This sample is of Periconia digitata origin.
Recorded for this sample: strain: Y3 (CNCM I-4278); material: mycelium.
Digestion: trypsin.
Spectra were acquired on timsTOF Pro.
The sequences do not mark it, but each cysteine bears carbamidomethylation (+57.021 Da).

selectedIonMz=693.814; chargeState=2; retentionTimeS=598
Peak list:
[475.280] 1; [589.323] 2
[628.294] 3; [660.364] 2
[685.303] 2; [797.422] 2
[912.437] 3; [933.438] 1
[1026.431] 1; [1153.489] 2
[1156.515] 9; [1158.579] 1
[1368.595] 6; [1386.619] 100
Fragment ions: 475.280 [y4], 589.323 [y5], 660.364 [y6], 797.422 [y7], 912.437 [y8], 1156.515 [y10], 628.294 [y11++], 1153.489 [b10], 685.303 [p-NH3++], 1386.619 [p]
Possible peptides:
* MVDEDHANLQSK, near certain
PTMs: none | Molecular formula: C56H91N17O22S | Calculated monoisotopic mass: 1385.6245 Da | Intensity explained: 93% | Cleavages seen: 8 of 11 | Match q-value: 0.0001 | Organism: Periconia digitata | Precursor neutral mass: 1385.613 Da | Peptide ends: one end was not made by the enzyme